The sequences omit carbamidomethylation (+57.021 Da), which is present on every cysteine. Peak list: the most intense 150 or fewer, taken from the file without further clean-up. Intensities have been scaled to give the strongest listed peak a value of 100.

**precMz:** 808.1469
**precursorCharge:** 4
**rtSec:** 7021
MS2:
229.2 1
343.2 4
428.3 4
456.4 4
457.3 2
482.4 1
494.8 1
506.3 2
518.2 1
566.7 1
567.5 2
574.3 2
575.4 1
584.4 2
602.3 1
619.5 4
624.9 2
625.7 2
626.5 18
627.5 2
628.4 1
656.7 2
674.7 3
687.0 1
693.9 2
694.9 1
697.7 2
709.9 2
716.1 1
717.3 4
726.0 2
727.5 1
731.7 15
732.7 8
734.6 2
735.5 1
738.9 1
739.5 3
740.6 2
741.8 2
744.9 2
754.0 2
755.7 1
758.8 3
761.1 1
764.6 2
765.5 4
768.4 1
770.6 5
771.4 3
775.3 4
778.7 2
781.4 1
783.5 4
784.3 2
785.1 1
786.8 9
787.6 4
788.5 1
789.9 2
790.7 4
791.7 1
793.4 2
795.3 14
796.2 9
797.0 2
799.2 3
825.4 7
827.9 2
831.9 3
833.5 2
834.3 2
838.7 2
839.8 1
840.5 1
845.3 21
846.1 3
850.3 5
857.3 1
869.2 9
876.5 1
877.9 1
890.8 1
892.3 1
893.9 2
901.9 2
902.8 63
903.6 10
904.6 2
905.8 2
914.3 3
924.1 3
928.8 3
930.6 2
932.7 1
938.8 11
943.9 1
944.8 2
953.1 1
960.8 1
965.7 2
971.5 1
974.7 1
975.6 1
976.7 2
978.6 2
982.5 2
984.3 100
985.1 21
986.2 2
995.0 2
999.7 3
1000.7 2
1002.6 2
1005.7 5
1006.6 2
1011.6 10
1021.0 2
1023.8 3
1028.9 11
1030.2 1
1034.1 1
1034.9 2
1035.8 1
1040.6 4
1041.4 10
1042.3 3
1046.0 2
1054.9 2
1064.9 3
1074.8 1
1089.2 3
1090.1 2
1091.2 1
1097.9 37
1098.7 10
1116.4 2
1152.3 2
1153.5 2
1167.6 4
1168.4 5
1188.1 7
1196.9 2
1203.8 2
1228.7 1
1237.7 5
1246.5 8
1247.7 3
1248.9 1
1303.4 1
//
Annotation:
626.5 → y6
739.5 → y7 +I
1246.5 → b21 2+
938.8 → b16 2+ or y24 3+
1011.6 → b17-H2O 2+ or y26 3+
627.5 → y6 isotope
Ranking:
1. VVSMPNWNAFEQQSEEYK[Label:13C(6)15N(2)]ESVIPSSVTK[Label:13C(6)15N(2)]: low
Neutral mass: 3228.558 Da

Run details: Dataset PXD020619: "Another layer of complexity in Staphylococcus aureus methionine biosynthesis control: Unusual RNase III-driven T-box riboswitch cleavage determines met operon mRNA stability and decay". The biological material was derived from Staphylococcus aureus subsp. aureus str. Newman. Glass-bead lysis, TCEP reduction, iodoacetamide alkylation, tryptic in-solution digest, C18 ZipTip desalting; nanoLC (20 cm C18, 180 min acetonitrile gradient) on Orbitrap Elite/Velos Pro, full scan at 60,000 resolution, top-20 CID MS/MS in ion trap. The protease used was trypsin. The experiment used CID for fragmentation. Fragments were measured at unit resolution, so match them within 0.5 m/z.